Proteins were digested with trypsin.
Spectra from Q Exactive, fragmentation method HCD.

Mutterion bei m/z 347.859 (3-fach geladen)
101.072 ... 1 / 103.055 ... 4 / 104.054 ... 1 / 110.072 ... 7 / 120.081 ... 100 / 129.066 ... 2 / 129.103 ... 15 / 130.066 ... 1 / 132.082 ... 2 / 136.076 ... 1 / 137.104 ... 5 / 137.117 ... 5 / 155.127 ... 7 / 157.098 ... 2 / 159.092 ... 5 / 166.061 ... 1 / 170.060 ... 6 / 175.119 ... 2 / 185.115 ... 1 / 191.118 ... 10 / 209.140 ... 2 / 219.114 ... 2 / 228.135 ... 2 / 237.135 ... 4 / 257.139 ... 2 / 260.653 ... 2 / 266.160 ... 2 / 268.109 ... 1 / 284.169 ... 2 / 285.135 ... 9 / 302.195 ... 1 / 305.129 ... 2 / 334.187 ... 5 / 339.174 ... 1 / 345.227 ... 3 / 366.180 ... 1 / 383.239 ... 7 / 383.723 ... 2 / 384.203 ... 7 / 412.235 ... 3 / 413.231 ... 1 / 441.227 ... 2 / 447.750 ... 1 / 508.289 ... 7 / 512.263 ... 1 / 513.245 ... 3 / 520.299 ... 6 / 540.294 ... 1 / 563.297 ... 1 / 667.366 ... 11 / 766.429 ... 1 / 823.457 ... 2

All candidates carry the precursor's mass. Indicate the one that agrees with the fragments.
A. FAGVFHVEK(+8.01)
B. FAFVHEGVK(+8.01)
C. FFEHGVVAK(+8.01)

The answer is A. Ion types: b and y; matched: 13 for A, 6 for B and 2 for C.

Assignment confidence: 0.99
Peak annotations: 101.072 [internal AG-CO]; 110.072 [H immonium]; 120.081 [F immonium]; 129.066 [internal AG]; 129.103 [internal GV-CO]; 137.117 [y_1-H2O]; 155.127 [y_1]; 157.098 [internal GV]; 191.118 [a_2]; 209.140 [internal HV-CO]; 219.114 [b_2]; 228.135 [internal AGV]; 237.135 [internal HV]; 257.139 [internal FH-CO]; 260.653 [y_4 2+]; 266.160 [y_2-H2O]; 284.169 [y_2]; 285.135 [internal FH]; 334.187 [y_5 2+]; 366.180 [internal HVE]; 383.239 [y_3]; 383.723 [y_6 2+]; 384.203 [internal VFH]; 412.235 [y_7 2+]; 441.227 [internal GVFH]; 447.750 [y_8 2+]; 513.245 [internal FHVE]; 520.299 [y_4]; 667.366 [y_5]; 766.429 [y_6]; 823.457 [y_7]